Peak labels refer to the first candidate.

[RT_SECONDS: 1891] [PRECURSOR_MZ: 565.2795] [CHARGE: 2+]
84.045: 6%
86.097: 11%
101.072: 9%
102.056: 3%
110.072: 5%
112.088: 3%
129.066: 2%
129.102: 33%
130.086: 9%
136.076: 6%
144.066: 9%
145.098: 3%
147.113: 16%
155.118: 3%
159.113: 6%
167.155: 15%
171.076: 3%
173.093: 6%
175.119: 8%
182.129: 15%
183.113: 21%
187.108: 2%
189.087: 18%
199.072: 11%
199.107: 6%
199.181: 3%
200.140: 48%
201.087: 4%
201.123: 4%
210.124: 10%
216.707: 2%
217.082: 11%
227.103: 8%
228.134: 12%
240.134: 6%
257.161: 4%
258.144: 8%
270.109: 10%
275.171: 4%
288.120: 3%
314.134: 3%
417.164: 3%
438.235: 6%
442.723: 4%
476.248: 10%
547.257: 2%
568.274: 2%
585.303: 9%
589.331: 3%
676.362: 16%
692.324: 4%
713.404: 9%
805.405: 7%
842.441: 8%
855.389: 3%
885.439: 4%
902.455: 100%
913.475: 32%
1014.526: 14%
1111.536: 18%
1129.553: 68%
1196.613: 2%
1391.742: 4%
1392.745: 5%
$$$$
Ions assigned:
y_1	147.11
y_2	275.17
y_3	438.24
y_4	585.30
y_5	713.40
y_6	842.44
y_7	913.48
y_8	1014.53
b_2	217.08
b_3	288.12
b_4	417.16
b_6	692.32
b_7	855.39
y_1-H2O	129.10
y_1-NH3	130.09
y_2-H2O	257.16
y_2-NH3	258.14
y_4-NH3	568.27
b_2-H2O	199.07
b_3-H2O	270.11
a_2	189.09
prec	1129.55
internal AEKF	476.25
immonium E-H2O	84.05
immonium Q	101.07
immonium E	102.06
immonium Y	136.08
Candidate: DTAEKFYQK, probability 99%
Mods: none | Backbone bonds with an ion: 8 of 8 | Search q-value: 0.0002 | Protein: 3-keto-steroid reductase/17-beta-hydroxysteroid dehydrogenase 7 (HSD17B7, P56937) | Residues: 307-315 | Organism: Homo sapiens

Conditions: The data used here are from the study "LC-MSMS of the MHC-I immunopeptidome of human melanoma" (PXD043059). The sample comes from Homo sapiens. Digestion protocol: none (no protease). Data acquired on orbitrap.